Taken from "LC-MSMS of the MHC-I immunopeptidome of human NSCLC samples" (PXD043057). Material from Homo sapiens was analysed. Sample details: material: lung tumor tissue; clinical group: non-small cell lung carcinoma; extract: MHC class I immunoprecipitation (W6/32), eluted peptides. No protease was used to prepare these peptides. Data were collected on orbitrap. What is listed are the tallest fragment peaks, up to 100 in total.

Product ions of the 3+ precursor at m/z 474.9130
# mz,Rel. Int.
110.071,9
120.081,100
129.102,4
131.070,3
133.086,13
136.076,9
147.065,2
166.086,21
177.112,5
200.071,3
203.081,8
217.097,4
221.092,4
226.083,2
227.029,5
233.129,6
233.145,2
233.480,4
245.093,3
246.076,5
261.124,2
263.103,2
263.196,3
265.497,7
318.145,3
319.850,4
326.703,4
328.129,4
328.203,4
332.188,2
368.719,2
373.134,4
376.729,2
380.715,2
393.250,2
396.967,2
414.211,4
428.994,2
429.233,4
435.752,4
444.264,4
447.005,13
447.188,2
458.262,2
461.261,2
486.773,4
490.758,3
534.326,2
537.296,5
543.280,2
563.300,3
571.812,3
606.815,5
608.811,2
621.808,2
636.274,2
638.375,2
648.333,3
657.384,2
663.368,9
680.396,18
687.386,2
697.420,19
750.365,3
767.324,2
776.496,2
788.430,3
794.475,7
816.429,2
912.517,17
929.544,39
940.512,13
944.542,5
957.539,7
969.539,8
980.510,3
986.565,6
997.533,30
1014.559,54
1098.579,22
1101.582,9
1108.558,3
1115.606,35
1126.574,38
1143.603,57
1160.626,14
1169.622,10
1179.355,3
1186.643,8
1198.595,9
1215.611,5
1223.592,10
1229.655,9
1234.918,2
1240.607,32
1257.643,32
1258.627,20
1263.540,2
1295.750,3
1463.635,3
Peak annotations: 120.08 imm F; 136.08 imm Y; 166.09 y1; 221.09 int. YG; 233.13 int. PY-CO; 261.12 int. PY; 263.10 y2-NH3; 318.15 int. PYG; 447.19 int. EPYG; 563.30 b9-H2O 2+; 680.40 b5-NH3; 697.42 b5; 794.48 b6; 929.54 a7; 940.51 b7-NH3; 957.54 b7; 986.57 a8; 997.53 b8-NH3; 1014.56 b8; 1115.61 a9; 1126.57 b9-NH3; 1143.60 b9; 1229.66 a10; 1240.61 b10-NH3; 1257.64 b10
Peptide: RRRVEPYGENF 0.99
Theoretical neutral mass: 1421.7164 Da; Precursor mass error: +0.5 ppm; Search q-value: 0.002; Source protein: Apolipoprotein A-IV (APOA4, P06727); Order not shown by the fragments: R1-E5